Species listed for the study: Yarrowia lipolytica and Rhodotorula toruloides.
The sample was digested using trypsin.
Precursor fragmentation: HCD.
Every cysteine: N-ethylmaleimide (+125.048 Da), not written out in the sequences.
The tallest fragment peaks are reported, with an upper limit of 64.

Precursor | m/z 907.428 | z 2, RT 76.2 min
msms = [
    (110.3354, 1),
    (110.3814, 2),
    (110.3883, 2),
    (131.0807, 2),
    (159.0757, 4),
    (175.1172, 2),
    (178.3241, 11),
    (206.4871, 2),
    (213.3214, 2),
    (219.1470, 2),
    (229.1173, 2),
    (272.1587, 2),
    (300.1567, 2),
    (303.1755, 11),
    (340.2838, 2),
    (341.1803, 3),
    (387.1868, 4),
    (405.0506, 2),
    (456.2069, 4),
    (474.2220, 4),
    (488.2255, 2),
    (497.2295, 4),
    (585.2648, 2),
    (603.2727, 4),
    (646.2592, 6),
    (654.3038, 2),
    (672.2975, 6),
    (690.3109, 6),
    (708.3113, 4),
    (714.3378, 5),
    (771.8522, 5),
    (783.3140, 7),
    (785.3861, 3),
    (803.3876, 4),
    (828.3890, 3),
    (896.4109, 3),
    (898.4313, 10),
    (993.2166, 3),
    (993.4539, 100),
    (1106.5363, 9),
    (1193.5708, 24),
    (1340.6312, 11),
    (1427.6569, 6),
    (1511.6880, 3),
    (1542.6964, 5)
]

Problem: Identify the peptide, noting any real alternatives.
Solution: SALDSFSIPLHCDGAR (prob. 0.99)

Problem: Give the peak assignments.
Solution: y(8) 993.4539; y(10) 1193.5708; y(11) 1340.6312; y(3) 303.1755; p-H2O++ 898.4313; y(9) 1106.5363; y(6) 783.3140; y(12) 1427.6569; b(7)-H2O 690.3109; y(5) 646.2592; y(13) 1542.6964; y(12)++ 714.3378; y(13)++ 771.8522; b(5) 474.2220; b(4) 387.1868; b(7) 708.3113; y(8)++ 497.2295; b(6)-H2O 603.2727; b(5)-H2O 456.2069; b(2) 159.0757; b(8)-H2O 803.3876; b(13) 1511.6880; y(14)++ 828.3890; y(7) 896.4109; a(2) 131.0807; internal ALD 300.1567; internal LD 229.1173; b(3) 272.1587; y(1) 175.1172; y(8)-H2O++ 488.2255